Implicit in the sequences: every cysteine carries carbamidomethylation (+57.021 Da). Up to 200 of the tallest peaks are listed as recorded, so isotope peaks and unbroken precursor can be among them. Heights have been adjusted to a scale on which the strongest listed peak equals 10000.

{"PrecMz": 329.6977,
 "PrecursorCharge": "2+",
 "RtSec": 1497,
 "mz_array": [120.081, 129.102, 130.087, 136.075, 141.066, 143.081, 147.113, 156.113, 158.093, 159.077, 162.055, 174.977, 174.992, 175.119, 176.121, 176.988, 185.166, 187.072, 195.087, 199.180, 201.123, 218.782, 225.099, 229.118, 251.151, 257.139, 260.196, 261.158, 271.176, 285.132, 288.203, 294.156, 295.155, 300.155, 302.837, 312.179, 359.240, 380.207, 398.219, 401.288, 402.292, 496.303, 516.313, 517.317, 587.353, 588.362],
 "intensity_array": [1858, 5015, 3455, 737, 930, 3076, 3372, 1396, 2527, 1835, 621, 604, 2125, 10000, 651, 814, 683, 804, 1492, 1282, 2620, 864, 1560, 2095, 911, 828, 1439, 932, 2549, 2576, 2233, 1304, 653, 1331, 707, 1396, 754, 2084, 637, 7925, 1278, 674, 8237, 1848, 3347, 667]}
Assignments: [(129.102, "y1-H2O"), (130.087, "y1-NH3"), (143.081, "b2"), (147.113, "y1"), (261.158, "y2"), (516.313, "y5"), (517.317, "y5 isotope"), (587.353, "y6"), (588.362, "y6 isotope")]
Best candidate: AAALANK
Probability correct: 95%
PTMs: none; Elemental formula: C28H51N9O9; Monoisotopic mass: 657.3810 Da; Mass error: -0.2 ppm; Explained intensity: 32%; Cleavages seen: 4 of 6; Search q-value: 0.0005; Species: Proteus mirabilis; Order not shown by the fragments: A3-A5

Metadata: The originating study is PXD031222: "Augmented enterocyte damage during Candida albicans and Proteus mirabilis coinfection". Organisms in this study: Candida albicans and Proteus mirabilis HI4320. Sample details: strain: HI4320; medium: KBM cell culture medium; treatment: none (unconditioned medium); time: 5 h. Cleaved with trypsin. Instrument = Q Exactive HF.